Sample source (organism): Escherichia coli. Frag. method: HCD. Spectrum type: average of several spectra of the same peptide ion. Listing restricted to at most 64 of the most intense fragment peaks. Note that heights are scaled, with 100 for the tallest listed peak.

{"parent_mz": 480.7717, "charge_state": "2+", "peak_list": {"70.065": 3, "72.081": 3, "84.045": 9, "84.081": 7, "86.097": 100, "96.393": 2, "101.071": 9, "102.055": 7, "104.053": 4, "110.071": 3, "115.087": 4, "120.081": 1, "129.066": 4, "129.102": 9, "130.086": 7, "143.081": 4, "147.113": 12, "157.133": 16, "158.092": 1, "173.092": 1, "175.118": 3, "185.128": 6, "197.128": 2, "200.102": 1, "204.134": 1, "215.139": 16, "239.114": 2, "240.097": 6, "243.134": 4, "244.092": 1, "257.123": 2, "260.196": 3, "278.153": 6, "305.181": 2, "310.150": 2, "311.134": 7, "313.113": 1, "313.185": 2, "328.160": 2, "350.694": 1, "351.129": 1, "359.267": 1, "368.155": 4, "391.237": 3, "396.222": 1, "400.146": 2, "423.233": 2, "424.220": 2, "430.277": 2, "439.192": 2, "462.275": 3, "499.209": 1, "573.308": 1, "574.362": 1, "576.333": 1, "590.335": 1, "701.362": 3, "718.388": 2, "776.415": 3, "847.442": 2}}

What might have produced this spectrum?
LASDQSVLK 0.99

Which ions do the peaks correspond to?
y1 = 147.113; y2 = 260.196; y3 = 359.267; y5 = 574.362; y7 = 776.415; y8 = 847.442; y8++ = 424.220; b2 = 185.128; b7 = 701.362; y1-H2O = 129.102; y1-NH3 = 130.086; y4-NH3++ = 215.139; a2 = 157.133; DQ internal = 244.092; immonium V = 72.081; immonium Q-NH3 = 84.045; immonium K-NH3 = 84.081; immonium L/I = 86.097; immonium Q = 101.071

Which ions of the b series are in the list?
b2 and b7.

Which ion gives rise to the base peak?
The ion immonium L/I gives the peak at m/z 86.097; it corresponds to the immonium ion of leucine or isoleucine.

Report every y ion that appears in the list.
y1, y2, y3, y5, y7 and y8.

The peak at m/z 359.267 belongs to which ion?
m/z 359.267 = y3; the last 3 residues (VLK), charge 1+.